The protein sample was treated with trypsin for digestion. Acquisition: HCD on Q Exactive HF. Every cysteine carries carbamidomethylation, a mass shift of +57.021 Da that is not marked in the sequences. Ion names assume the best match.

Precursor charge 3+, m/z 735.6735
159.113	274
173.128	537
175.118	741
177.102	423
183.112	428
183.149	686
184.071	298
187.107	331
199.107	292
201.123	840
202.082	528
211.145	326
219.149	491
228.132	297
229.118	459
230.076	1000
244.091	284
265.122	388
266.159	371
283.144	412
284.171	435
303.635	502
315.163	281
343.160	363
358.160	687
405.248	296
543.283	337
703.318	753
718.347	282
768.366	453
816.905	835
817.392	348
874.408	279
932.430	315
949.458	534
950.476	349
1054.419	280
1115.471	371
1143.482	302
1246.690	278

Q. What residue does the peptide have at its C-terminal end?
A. Lysine, i.e. K.

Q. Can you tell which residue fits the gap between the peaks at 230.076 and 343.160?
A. Between the peaks lies a gap of 113.084, matching leucine or isoleucine (L/I), for which the residue mass is 113.084.

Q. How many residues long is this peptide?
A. Number of residues: 19.

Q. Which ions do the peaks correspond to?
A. 230.076 = b(2), 816.905 = y(14) 2+, 703.318 = y(6), 949.458 = y(8), 202.082 = a(2), 768.366 = y(13) 2+, 284.171 = y(2), 266.159 = y(2)-H2O, 1115.471 = a(10), 343.160 = b(3), 543.283 = y(5), 932.430 = y(8)-NH3, 1143.482 = b(10), 315.163 = a(3), 874.408 = y(15) 2+

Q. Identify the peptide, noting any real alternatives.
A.
- NDLDDPERGMIFVCSATHK (99%)

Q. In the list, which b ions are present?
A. b2, b3 and b10.

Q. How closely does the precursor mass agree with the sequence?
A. The calculated value is m/z 735.6736, and the resulting error is -0.2 ppm.

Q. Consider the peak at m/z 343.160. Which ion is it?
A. That peak, m/z 343.160, is b(3): the first 3 residues (NDL), charge 1+.

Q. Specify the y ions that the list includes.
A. y2, y5, y6, y8, y13, y14 and y15.